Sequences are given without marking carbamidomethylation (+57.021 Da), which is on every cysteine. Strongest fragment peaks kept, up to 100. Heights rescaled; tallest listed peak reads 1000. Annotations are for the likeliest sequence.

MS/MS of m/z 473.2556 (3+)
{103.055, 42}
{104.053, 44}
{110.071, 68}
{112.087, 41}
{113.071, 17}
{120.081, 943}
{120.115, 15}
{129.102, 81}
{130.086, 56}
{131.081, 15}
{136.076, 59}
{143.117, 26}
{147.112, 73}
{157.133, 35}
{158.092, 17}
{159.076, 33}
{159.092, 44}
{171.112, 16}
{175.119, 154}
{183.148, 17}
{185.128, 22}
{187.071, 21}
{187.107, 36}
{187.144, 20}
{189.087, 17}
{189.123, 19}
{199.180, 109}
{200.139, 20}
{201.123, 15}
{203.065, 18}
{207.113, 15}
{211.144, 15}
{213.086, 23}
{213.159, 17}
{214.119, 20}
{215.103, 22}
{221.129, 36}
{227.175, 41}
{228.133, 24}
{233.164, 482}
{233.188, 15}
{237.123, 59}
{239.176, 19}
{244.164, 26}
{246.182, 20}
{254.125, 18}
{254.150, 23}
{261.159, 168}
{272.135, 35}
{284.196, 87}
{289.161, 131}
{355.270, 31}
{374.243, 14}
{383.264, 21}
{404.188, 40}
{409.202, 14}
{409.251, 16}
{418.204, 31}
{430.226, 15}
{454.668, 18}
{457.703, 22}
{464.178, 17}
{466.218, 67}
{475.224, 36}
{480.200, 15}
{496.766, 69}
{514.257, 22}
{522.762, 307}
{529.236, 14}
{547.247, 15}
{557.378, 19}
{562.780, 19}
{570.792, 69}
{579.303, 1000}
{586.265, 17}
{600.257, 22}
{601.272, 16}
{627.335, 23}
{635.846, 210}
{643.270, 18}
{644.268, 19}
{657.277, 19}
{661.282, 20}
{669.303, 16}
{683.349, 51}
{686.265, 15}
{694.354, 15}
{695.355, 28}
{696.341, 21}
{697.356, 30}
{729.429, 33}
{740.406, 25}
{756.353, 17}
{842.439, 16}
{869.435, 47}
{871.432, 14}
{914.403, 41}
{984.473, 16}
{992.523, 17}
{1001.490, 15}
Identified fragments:
m/z 175.119: y1
m/z 289.161: y2
m/z 418.204: y3
m/z 547.247: y4
m/z 409.202: y6^2
m/z 466.218: y7^2
m/z 522.762: y8^2
m/z 579.303: y9^2
m/z 635.846: y10^2
m/z 261.159: b2
m/z 374.243: b3
m/z 158.092: y1-17
m/z 272.135: y2-17
m/z 529.236: y4-18
m/z 644.268: y5-17
m/z 914.403: y7-17
m/z 457.703: y7-17^2
m/z 570.792: y9-17^2
m/z 627.335: y10-17^2
m/z 233.164: a2
m/z 199.180: int LL-28
m/z 200.139: int IN-28
m/z 227.175: int LL
m/z 228.133: int IN
m/z 112.087: imm R-17
m/z 120.081: imm F
Ranked matches:
* FLLINRNEENR [very strong]
Modified residues: none | Calculated monoisotopic mass: 1416.7474 Da | Bonds covered: 9 of 10 | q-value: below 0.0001 | Protein: Solute carrier family 2, facilitated glucose transporter member 1 (Slc2a1, P17809) | Measured neutral mass: 1416.745 Da

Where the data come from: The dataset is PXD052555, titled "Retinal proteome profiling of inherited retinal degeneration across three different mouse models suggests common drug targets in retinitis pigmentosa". Derived from Mus musculus. Experimental condition: material: retina; genotype: wild type; health: healthy; time: postnatal day 38; setting: dark rearing to postnatal day 28, then cyclic light rearing for 9 days; sex: male. Cleavage enzyme: trypsin. These are HCD spectra acquired on Q Exactive.